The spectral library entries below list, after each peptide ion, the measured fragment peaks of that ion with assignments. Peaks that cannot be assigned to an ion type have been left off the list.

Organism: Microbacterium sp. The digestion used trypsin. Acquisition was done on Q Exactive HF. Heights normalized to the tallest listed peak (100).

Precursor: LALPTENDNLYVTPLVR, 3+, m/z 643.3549
136.076 89 Imm-Y
157.134 7 a2
175.119 24 y1
185.129 52 b2
387.277 7 y3
484.323 59 y4
585.371 71 y5
671.262 9 PTENDN internal
684.440 100 y6
847.502 95 y7
968.476 12 b9
1081.556 10 b10
P(correct): 0.99